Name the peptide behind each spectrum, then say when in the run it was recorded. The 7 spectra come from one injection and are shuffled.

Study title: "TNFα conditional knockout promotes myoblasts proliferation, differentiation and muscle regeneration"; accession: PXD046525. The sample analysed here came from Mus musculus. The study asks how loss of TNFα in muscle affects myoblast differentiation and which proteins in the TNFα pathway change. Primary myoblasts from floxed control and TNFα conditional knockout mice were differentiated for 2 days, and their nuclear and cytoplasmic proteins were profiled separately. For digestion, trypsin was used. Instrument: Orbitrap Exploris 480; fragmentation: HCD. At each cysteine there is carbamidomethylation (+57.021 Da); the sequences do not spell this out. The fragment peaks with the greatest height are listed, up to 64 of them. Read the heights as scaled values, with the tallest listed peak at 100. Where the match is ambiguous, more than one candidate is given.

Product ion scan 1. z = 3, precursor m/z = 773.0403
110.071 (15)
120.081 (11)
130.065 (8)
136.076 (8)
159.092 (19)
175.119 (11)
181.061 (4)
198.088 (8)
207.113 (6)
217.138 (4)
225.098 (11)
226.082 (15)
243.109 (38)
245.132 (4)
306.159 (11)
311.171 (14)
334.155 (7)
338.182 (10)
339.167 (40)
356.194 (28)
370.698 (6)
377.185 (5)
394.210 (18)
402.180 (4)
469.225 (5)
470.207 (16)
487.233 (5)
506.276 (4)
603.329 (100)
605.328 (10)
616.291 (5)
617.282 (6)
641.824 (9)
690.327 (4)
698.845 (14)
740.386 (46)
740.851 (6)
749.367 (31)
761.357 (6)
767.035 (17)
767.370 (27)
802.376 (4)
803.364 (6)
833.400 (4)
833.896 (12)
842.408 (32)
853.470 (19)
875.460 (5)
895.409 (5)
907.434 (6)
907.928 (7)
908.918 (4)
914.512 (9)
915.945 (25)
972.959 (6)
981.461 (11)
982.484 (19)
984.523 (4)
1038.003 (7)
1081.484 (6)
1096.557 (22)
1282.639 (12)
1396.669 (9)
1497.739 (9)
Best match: QNLMFWTNWNELHPSIMR (very high)
Assigned peaks: imm. H = 110.071; imm. F = 120.081; imm. W = 159.092; y1 = 175.119; LM-CO internal = 217.138; b2-H2O = 225.098; b2-NH3 = 226.082; b2 = 243.109; LM internal = 245.132; y2 = 306.159; FW internal = 334.155; b3-H2O = 338.182; b3-NH3 = 339.167; b3 = 356.194; y6++ = 370.698; WTN internal = 402.180; b4-H2O = 469.225; b4-NH3 = 470.207; b4 = 487.233; y4 = 506.276; y5 = 603.329; b5-H2O = 616.291; b5-NH3 = 617.282; y10++ = 641.824; y11-NH3++ = 690.327; y11++ = 698.845; y6 = 740.386; y12-NH3++ = 740.851; y12++ = 749.367; precursor-H2O+++ = 767.035; precursor-NH3+++ = 767.370; b6-H2O = 802.376; y13-H2O++ = 833.400; y13-NH3++ = 833.896; y13++ = 842.408; y7 = 853.470; y14-NH3++ = 907.434; y14-NH3++ iso1 = 907.928; y14++ = 915.945; y15++ = 981.461; y16++ = 1038.003; y9 = 1096.557; y10 = 1282.639; y11 = 1396.669; y12 = 1497.739
Recorded at 83.5 min

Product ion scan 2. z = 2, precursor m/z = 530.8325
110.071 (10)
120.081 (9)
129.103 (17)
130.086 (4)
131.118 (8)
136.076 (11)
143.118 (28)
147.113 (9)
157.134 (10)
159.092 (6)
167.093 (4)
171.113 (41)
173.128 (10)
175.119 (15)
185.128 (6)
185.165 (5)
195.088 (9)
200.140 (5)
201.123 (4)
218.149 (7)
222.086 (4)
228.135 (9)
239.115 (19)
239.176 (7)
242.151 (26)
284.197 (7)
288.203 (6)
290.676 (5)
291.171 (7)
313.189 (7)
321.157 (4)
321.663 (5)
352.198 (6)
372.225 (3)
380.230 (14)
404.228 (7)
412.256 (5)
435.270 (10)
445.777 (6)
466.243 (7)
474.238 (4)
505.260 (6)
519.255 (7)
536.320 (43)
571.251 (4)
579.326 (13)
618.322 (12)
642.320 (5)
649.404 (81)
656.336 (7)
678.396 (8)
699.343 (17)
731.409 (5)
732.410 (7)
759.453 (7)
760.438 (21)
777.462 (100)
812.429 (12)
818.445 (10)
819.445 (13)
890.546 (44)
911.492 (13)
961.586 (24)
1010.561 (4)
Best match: VAIQLTFLR (very high)
Assigned peaks: imm. F = 120.081; a2 = 143.118; AI-CO internal = 157.134; b2 = 171.113; y1 = 175.119; AI internal = 185.128; IQ internal = 242.151; b3 = 284.197; y2 = 288.203; AIQ internal = 313.189; y6-H2O++ = 380.230; b4 = 412.256; y3 = 435.270; y7++ = 445.777; y4 = 536.320; y5 = 649.404; y6-H2O = 759.453; y6-NH3 = 760.438; y6 = 777.462; y7 = 890.546; y8 = 961.586
Recorded at 76.4 min

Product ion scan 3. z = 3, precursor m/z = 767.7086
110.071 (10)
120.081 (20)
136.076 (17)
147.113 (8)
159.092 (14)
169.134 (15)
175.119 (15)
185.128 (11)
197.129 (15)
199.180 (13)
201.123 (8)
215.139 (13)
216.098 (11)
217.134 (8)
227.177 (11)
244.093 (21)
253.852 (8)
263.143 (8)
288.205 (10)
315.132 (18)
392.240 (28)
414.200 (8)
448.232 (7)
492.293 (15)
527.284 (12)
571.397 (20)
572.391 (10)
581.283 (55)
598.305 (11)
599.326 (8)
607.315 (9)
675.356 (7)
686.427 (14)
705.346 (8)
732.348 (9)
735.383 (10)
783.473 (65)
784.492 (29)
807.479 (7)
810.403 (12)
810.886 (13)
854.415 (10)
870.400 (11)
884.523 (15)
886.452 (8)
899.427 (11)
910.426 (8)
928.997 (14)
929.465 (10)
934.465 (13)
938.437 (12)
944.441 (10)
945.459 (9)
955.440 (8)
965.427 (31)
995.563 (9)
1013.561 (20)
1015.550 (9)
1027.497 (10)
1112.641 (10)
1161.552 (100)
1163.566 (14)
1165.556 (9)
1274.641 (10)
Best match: NEAVLAWDQIPVDDQN[Deamidated]GFIR (very high)
Assigned peaks: imm. F = 120.081; imm. W = 159.092; y1 = 175.119; a2 = 216.098; b2 = 244.093; y2 = 288.205; b3 = 315.132; b4 = 414.200; y4 = 492.293; b5 = 527.284; y10++ = 581.283; y5 = 607.315; y6 = 735.383; b8 = 899.427; y8 = 965.427; b9 = 1027.497; y10 = 1161.552; y11 = 1274.641
Recorded at 82.7 min

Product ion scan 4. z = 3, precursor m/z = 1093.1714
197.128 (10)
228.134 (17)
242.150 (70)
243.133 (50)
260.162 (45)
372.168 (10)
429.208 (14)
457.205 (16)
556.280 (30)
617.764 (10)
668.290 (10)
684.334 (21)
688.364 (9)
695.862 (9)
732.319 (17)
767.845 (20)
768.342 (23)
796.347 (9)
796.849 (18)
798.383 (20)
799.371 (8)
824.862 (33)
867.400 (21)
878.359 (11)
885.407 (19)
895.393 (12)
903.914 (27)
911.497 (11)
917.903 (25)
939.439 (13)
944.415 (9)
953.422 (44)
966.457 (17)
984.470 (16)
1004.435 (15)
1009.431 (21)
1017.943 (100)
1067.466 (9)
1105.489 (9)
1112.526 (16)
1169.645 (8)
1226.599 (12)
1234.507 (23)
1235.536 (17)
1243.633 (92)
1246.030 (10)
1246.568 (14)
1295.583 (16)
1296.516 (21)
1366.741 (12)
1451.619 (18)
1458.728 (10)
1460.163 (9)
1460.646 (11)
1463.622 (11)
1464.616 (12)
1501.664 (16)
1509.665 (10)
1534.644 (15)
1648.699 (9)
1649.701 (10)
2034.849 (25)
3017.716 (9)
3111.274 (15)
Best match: GGYHYYHNLETQAGGWAEPPDFVQNSVQL (very high)
Assigned peaks: NL internal = 228.134; y2-H2O = 242.150; y2-NH3 = 243.133; y2 = 260.162; AGGW internal = 372.168; VQNS internal = 429.208; PPDF internal = 457.205; PPDFV internal = 556.280; b10++ = 617.764; b11++ = 668.290; PPDFVQ internal = 684.334; y6 = 688.364; b12++ = 732.319; b13++ = 767.845; b13++ iso1 = 768.342; b14++ = 796.347; b15++ = 824.862; b7 = 878.359; b16++ = 917.903; b17-H2O++ = 944.415; b17++ = 953.422; b18-NH3++ = 1009.431; b18++ = 1017.943; b9 = 1105.489; y11-NH3 = 1226.599; b10 = 1234.507; y11 = 1243.633; b22++ = 1246.030; b23++ = 1295.583; b26-NH3++ = 1451.619; b26++ = 1460.163; b12 = 1463.622; b12 iso1 = 1464.616; b27++ = 1509.665; b13 = 1534.644; b15 = 1648.699; b15 iso1 = 1649.701; b18 = 2034.849
Recorded at 76.1 min

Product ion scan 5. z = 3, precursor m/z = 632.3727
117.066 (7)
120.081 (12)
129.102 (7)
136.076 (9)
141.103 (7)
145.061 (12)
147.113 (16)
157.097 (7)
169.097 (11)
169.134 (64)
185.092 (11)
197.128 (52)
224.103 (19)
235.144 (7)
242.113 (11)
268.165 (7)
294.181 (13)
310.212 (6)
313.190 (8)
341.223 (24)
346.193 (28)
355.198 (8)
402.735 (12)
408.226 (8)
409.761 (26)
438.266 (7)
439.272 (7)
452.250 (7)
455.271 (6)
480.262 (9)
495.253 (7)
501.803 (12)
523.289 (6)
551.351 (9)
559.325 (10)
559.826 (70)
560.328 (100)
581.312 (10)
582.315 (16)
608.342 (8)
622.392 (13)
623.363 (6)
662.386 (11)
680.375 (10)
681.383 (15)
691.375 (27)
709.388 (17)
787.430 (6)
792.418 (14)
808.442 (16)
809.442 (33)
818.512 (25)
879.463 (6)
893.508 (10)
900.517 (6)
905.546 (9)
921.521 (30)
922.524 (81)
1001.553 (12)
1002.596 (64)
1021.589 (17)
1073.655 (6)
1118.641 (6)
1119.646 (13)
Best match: PAPAASLTLAPSPVAPLPPK (very high)
Assigned peaks: y1-H2O = 129.102; a2 = 141.103; y1 = 147.113; b2 = 169.097; PVA internal = 268.165; y3 = 341.223; SPVA internal = 355.198; b5 = 408.226; y8++ = 409.761; PSPVA internal = 452.250; b6 = 495.253; y10++ = 501.803; y5 = 551.351; b7 = 608.342; y6 = 622.392; b8-H2O = 691.375; b8 = 709.388; y8 = 818.512; b10 = 893.508; y9 = 905.546; y10 = 1002.596
Recorded at 74.4 min

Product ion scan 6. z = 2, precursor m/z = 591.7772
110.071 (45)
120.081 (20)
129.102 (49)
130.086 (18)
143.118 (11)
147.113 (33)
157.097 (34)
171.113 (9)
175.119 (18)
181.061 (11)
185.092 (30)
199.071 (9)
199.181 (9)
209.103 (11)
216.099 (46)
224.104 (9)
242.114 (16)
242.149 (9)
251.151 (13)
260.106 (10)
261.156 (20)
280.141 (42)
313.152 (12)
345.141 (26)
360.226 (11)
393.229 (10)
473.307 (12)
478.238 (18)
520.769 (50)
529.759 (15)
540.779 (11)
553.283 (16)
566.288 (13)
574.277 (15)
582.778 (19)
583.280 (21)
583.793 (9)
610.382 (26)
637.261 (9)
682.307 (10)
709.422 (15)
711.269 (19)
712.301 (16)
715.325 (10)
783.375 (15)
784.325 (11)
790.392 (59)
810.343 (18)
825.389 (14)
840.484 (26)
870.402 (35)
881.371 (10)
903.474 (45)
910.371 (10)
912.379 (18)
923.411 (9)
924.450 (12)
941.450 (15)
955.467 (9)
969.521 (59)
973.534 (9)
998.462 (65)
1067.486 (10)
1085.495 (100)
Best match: PSGASTECFVK (very high)
Assigned peaks: imm. F = 120.081; y1-H2O = 129.102; y1-NH3 = 130.086; y1 = 147.113; a2 = 157.097; b2 = 185.092; SGA internal = 216.099; b3-H2O = 224.104; b3 = 242.114; b4 = 313.152; y4 = 553.283; y6 = 783.375; y7 = 870.402; y9 = 998.462; y10-H2O = 1067.486; y10 = 1085.495
Recorded at 19.3 min

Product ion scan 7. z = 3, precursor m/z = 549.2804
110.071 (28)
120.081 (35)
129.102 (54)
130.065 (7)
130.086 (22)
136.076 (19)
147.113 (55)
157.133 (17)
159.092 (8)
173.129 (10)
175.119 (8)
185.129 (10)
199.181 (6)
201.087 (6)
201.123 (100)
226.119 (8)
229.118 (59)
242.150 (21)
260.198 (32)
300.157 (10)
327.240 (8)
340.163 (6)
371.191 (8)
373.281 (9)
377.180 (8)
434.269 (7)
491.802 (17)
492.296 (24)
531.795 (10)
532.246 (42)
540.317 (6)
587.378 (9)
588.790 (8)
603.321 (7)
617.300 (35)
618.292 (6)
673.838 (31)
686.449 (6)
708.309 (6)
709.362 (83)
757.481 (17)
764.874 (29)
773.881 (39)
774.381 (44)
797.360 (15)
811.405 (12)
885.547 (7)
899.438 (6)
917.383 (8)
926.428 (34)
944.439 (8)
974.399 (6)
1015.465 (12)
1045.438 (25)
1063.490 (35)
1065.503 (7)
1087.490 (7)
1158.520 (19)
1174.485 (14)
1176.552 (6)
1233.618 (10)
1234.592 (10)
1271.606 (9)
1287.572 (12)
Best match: VEALGLHDYCDIIK (very high)
Assigned peaks: imm. H = 110.071; y1-H2O = 129.102; y1-NH3 = 130.086; imm. Y = 136.076; y1 = 147.113; AL-CO internal = 157.133; AL internal = 185.129; EA internal = 201.087; a2 = 201.123; b2 = 229.118; ALG internal = 242.150; y2 = 260.198; b3 = 300.157; EALG internal = 371.191; y3 = 373.281; y8++ = 532.246; y9++ = 588.790; y10++ = 617.300; y11++ = 673.838; y12++ = 709.362; y13-H2O++ = 764.874; y13++ = 773.881; y13++ iso1 = 774.381; y6 = 811.405; y7 = 926.428; y8 = 1063.490; b10 = 1158.520
Recorded at 57.3 min